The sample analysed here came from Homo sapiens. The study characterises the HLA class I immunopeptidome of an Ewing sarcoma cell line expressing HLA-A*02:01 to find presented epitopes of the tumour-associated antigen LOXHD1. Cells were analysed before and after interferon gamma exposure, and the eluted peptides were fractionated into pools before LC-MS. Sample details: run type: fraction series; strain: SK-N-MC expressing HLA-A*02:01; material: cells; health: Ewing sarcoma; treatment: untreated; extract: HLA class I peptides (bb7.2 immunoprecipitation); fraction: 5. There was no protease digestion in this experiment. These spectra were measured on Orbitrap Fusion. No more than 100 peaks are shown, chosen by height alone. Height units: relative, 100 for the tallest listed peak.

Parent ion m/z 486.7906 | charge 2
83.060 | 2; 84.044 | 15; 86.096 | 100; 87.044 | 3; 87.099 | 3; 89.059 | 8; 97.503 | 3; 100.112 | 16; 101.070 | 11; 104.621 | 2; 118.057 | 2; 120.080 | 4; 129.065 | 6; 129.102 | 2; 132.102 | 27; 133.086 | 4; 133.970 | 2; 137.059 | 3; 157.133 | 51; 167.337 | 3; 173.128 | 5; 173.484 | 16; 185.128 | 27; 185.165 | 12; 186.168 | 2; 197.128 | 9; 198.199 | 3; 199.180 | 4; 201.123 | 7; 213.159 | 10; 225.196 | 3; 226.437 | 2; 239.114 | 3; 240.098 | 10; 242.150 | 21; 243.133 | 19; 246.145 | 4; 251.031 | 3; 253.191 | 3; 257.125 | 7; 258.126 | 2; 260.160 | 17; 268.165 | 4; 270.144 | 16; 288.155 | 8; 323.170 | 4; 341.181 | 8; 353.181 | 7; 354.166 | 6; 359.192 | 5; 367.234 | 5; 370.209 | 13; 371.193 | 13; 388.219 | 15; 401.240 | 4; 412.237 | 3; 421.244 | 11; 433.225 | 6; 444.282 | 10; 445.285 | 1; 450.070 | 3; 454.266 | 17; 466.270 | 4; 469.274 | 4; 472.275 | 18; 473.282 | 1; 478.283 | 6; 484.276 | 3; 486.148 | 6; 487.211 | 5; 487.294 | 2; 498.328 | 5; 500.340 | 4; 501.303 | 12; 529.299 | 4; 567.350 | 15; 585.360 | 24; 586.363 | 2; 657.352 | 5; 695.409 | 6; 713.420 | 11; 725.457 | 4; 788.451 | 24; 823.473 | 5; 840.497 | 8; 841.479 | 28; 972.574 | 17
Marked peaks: 132.102 [y(1) +L]; 260.160 [y(2) +Q]; 388.219 [y(3) +Q]; 501.303 [y(4) +L]; 788.451 [y(7) +SSL]; 185.128 [b(2) +AL]; 359.192 [b(4) +SS]; 472.275 [b(5) +L]; 585.360 [b(6) +L]; 713.420 [b(7) +Q]; 841.479 [b(8) +Q]; 242.150 [y(2)-H2O]; 243.133 [y(2)-NH3]; 370.209 [y(3)-H2O]; 371.193 [y(3)-NH3]; 484.276 [y(4)-NH3]; 341.181 [b(4)-H2O]; 454.266 [b(5)-H2O]; 567.350 [b(6)-H2O]; 695.409 [b(7)-H2O]; 823.473 [b(8)-H2O]; 157.133 [a(2)]; 444.282 [a(5)]; 972.574 [precursor]; 173.128 [int(LS-CO)]; 201.123 [int(LS)]; 257.125 [int(QQ)]; 270.144 [int(LSS-H2O)]; 288.155 [int(LSS)]; 401.240 [int(LSSL)]; 84.044 [imm(Q-NH3)]; 86.096 [imm(L/I)]; 101.070 [imm(Q)]; 87.099 [imm(L/I) isotope]; 258.126 [int(QQ) isotope]; 445.285 [a(5) isotope]; 473.282 [b(5) isotope]; 586.363 [b(6) isotope]
Putative peptide: ALSSLLQQL, highly likely, 90%; alternatively KETLIQQL, less likely, 5%
Elemental formula: C43H77N11O14
Calculated monoisotopic mass: 971.5651 Da
Precursor error: +1.5 ppm
Explained intensity: 70%
Bond coverage: 6 of 8
Species: Homo sapiens
Measured neutral mass: 971.567 Da
Residues the ladder does not order: A1-L2